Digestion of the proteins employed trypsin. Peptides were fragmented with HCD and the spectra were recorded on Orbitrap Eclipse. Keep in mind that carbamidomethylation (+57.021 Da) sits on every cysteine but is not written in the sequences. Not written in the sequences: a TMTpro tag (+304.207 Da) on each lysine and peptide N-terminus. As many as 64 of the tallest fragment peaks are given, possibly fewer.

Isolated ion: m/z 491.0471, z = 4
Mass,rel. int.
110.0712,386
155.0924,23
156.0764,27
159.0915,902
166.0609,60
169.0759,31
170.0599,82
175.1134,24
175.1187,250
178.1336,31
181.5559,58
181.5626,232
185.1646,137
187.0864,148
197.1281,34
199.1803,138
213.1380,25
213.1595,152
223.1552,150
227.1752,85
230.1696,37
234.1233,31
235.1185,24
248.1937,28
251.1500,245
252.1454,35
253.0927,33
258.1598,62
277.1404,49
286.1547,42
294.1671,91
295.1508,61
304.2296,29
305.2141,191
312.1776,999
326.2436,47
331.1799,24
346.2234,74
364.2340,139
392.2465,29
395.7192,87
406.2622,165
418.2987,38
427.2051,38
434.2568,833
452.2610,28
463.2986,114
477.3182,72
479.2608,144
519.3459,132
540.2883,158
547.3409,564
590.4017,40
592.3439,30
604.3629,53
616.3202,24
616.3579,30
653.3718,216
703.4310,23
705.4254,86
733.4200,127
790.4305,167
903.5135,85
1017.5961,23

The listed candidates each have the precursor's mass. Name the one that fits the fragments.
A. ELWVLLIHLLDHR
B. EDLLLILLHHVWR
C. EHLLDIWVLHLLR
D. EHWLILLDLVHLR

(A)
Series b and y, matched ions: 12 for A, 2 for B, 2 for C and 3 for D.

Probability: 99%
Explained peaks: 110.0712 imm H, 159.0915 imm W, 175.1187 y(1), 185.1646 int VL-28, 199.1803 int LL-28, 213.1595 int VL, 223.1552 int IH-28, 227.1752 int LL, 251.1500 int IH, 253.0927 int DH, 258.1598 int WV-28, 286.1547 int WV, 294.1671 y(2)-18, 295.1508 y(2)-17, 305.2141 cleaved tag, 312.1776 y(2), 326.2436 int VLL, 364.2340 int LIH, 395.7192 y(6)^2+, 406.2622 a(1), 427.2051 y(3), 434.2568 b(1), 452.2610 y(7)^2+, 477.3182 int LLIH, 479.2608 int HLLD, 519.3459 a(2), 540.2883 y(4), 547.3409 b(2), 653.3718 y(5), 705.4254 a(3), 733.4200 b(3), 790.4305 y(6), 903.5135 y(7)